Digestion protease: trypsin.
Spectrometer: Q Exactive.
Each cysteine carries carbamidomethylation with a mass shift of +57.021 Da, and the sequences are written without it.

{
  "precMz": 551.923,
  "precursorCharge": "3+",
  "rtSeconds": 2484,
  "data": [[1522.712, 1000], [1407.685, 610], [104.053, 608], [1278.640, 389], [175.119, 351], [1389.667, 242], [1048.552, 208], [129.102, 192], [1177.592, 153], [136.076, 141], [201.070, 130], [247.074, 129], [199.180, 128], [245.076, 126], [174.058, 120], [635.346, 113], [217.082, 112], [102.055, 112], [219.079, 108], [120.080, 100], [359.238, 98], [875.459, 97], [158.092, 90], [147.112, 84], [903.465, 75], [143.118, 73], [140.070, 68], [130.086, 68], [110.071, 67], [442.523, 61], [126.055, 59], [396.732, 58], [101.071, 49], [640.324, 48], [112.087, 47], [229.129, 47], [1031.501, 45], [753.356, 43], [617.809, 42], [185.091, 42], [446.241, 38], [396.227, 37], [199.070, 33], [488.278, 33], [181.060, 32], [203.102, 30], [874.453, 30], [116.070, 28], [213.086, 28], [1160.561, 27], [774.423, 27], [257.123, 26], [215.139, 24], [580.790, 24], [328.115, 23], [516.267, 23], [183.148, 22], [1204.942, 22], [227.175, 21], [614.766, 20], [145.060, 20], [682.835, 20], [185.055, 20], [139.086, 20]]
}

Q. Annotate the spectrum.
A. y1 +R (175.119) | y3 +LA (359.238) | y4 +E (488.278) | y5 +F (635.346) | y6^2+ +R (396.227) | y8 +QE (1048.552) | y9 +E (1177.592) | y10 +T (1278.640) | y11 +E (1407.685) | y12 +D (1522.712) | b2 +MD (247.074) | y1-NH3 (158.092) | y2-NH3 (229.129) | y6-NH3 (774.423) | y7-NH3 (903.465) | y8-NH3^2+ (516.267) | y9-NH3 (1160.561) | y9-NH3^2+ (580.790) | y11-H2O (1389.667) | a2 (219.079) | DE-CO internal (217.082) | DE internal (245.076) | immonium Q (101.071) | immonium E (102.055) | immonium M (104.053) | immonium R-NH3 (112.087) | immonium F (120.080)

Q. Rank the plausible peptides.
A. MDETEQERFELAR
Confidence: confident, 99%

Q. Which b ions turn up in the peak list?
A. b2.

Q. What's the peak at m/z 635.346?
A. At m/z 635.346: y5, corresponding to the last 5 residues (FELAR), charge 1+.

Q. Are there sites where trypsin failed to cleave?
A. Missed after R8; count 1.

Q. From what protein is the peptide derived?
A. Segregation and condensation protein B (HMPREF9195_01527, A0AA87NTU7, Treponema medium), residues 165 to 177.